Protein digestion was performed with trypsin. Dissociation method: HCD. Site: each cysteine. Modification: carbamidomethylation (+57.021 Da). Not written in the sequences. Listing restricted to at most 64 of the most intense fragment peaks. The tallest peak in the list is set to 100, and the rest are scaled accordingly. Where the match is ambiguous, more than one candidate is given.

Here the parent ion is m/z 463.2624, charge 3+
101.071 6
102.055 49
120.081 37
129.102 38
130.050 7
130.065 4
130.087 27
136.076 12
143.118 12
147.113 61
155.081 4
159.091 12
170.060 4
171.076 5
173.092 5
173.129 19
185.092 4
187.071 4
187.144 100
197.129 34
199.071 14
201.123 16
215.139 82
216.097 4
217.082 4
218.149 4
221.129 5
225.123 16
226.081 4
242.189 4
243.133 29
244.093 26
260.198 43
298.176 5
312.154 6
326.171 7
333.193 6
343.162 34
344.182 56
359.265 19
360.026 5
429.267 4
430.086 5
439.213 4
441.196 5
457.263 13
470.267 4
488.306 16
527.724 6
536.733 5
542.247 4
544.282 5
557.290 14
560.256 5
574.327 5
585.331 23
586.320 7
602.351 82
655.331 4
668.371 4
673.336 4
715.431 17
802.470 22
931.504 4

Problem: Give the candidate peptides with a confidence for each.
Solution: TIEIESLNEVLK
Estimated confidence: near certain, 99%

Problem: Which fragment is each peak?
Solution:
m/z 102.055: imm E
m/z 129.102: y1-H2O
m/z 130.087: y1-NH3
m/z 147.113: y1
m/z 173.129: int. SL-CO
m/z 187.144: a2
m/z 197.129: b2-H2O
m/z 199.071: int. ES-H2O
m/z 201.123: int. SL
m/z 215.139: b2
m/z 216.097: int. NE-CO
m/z 217.082: int. ES
m/z 225.123: int. IE-H2O
m/z 226.081: int. NE-H2O
m/z 243.133: int. IE
m/z 244.093: int. NE
m/z 260.198: y2
m/z 326.171: b3-H2O
m/z 343.162: int. NEV
m/z 344.182: b3
m/z 359.265: y3
m/z 457.263: b4
m/z 488.306: y4
m/z 585.331: y5-NH3
m/z 602.351: y5
m/z 655.331: b6-H2O
m/z 673.336: b6
m/z 715.431: y6
m/z 802.470: y7
m/z 931.504: y8

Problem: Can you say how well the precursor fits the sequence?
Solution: The deviation from the calculated m/z of 463.2608 is +3.4 ppm.